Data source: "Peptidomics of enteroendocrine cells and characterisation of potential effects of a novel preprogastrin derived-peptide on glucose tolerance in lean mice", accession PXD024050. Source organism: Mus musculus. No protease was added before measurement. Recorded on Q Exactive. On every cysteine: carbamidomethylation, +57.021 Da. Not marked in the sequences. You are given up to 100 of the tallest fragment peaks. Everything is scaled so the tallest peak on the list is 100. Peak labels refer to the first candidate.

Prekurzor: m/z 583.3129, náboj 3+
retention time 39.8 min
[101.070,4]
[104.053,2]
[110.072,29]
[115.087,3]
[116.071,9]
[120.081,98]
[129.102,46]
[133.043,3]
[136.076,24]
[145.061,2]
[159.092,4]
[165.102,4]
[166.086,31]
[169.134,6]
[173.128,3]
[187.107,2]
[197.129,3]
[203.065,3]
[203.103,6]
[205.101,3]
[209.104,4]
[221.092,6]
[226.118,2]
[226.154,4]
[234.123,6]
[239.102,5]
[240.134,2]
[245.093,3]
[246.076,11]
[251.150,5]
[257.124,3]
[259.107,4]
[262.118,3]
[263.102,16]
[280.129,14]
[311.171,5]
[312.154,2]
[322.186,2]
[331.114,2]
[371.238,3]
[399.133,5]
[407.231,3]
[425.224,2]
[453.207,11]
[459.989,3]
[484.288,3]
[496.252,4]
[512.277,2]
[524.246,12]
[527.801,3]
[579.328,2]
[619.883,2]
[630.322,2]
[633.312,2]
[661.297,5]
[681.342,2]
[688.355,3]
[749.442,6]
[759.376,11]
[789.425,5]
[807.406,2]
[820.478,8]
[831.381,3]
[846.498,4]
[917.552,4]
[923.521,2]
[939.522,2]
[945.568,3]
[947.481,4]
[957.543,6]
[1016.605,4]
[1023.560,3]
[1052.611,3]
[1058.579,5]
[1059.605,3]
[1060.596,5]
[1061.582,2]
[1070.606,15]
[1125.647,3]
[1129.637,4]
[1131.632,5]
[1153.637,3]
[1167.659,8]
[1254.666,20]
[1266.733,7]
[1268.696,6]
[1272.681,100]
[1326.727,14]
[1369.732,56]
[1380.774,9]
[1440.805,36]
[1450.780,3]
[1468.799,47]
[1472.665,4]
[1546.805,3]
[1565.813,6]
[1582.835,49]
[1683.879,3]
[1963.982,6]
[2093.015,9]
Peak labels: 110.072 [immonium H] | 120.081 [immonium F] | 166.086 [y1] | 169.134 [PV-CO internal] | 197.129 [PV internal] | 203.065 [b2] | 209.104 [HA internal] | 251.150 [LH internal] | 262.118 [y2-H2O] | 263.102 [y2-NH3] | 280.129 [y2] | 311.171 [PVN internal] | 312.154 [VDP internal] | 322.186 [LHA internal] | 453.207 [b4] | 484.288 [LRVD internal] | 496.252 [a5] | 524.246 [b5] | 579.328 [b10++] | 633.312 [a6] | 661.297 [b6] | 1058.579 [b9] | 1070.606 [y9-NH3] | 1254.666 [b11-H2O] | 1272.681 [b11] | 1369.732 [b12] | 1440.805 [a13] | 1450.780 [b13-H2O] | 1468.799 [b13] | 1565.813 [b14-NH3] | 1582.835 [b14]
First choice: SDLHAHKLRVDPVNF
Confidence: firm
Alternatives: none
Chemical formula: C78H122N24O22; Monoisotopic mass: 1746.9166 Da; Error: +0.2 ppm; Cleavages seen: 10 of 14